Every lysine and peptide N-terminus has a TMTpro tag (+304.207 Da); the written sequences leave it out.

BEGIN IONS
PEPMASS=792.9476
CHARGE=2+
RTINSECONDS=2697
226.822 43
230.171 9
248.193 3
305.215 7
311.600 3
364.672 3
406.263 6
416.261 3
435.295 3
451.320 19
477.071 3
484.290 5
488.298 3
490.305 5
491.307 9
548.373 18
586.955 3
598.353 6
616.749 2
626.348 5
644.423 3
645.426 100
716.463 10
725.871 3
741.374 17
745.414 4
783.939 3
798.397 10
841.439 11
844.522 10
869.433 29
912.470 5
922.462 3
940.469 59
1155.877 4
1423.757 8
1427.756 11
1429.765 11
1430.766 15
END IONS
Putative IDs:
  TGYDGAAPPK (prob. 99%)
Formula: C59[13C]14H115N13[15N]4O21
Mass error: +0.1 ppm
Explained intensity: 67%
Measured neutral mass: 1583.881 Da
Explained peaks:
305.215  intact tag
406.263  b1+
451.320  y1+
548.373  y2+
598.353  a3+
626.348  b3+
645.426  y3+
716.463  y4+
741.374  b4+
783.939  precursor-H2O++
798.397  b5+
841.439  a6+
844.522  y6+
869.433  b6+
912.470  a7+
922.462  b7-H2O+
940.469  b7+

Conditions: For digestion, trypsin was used. Spectrometer: Orbitrap Fusion Lumos.